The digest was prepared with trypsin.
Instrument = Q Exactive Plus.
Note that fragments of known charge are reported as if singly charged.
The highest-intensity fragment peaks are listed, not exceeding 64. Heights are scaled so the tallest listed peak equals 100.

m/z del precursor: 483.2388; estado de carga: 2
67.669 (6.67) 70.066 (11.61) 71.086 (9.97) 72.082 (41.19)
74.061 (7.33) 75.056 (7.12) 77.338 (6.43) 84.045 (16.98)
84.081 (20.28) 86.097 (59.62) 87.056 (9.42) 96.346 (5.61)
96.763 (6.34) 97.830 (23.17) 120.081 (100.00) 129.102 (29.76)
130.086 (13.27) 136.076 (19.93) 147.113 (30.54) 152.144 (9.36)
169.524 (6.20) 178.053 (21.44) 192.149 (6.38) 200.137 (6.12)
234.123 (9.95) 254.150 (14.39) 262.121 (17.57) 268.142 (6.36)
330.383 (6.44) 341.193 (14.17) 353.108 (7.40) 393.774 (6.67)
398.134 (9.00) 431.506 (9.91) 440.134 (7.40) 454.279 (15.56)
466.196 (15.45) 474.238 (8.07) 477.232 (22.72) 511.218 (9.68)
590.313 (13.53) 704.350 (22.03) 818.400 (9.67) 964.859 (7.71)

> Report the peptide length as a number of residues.
It has 8 residues.

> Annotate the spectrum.
y1 147.113 | y4 477.232 | y5 590.313 | y6 704.350 | y7 818.400 | b2 262.121 | y1-H2O 129.102 | y1-NH3 130.086 | a2 234.123 | precursor-H2O^2+ 474.238 | imm. E-H2O 84.045 | imm. K-NH3 84.081 | imm. L/I 86.097 | imm. N 87.056 | imm. F 120.081

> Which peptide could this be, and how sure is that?
FNNLSNEK
Confidence in the match: 99%